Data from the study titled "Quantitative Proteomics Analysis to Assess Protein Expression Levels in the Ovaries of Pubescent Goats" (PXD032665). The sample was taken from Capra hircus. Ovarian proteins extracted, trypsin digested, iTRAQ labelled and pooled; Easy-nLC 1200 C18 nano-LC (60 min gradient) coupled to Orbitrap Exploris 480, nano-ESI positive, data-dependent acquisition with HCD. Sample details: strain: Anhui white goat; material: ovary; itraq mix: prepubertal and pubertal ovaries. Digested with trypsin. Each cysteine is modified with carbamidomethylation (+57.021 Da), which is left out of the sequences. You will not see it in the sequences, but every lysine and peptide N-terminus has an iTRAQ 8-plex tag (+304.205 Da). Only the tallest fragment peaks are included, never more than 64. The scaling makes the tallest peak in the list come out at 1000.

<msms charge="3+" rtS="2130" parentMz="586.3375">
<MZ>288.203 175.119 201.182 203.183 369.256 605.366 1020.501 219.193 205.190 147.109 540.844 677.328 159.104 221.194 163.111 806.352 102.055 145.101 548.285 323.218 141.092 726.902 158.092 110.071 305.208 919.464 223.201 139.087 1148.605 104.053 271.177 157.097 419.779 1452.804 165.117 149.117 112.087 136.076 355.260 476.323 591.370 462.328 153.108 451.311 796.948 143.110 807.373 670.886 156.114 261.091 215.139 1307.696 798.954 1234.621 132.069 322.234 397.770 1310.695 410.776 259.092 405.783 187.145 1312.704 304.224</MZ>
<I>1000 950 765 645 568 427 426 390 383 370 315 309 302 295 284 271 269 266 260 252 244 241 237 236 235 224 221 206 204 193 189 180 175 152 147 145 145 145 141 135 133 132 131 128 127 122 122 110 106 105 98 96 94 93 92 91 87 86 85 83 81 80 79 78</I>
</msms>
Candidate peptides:
1. KTLEEMELR, almost certain
Mods: only the fixed ones; Chemical formula: C62[13C]14H133N19[15N]2O23S; Error: -6.1 ppm; Intensity explained: 45%; Cleavages seen: 8 of 8; Observed mass: 1755.991 Da; Stretches of unproven order: none
Fragment annotation: y2 at 288.203 | y1 at 175.119 | b1 2+ at 369.256 | b5 2+ at 605.366 | y8 at 1020.501 | b4 2+ at 540.844 | y5 at 677.328 | E immonium at 102.055 | y4 at 548.285 | b7-NH3 2+ at 726.902 | y1-NH3 at 158.092 | y7 at 919.464 | M immonium at 104.053 | y2-NH3 at 271.177 | b2 2+ at 419.779 | b7-NH3 at 1452.804 | R-NH3 immonium at 112.087 | b3 2+ at 476.323 | b6 2+ at 670.886 | EM internal at 261.091 | TL internal at 215.139 | b2-H2O 2+ at 410.776 | EE internal at 259.092 | TL-CO internal at 187.145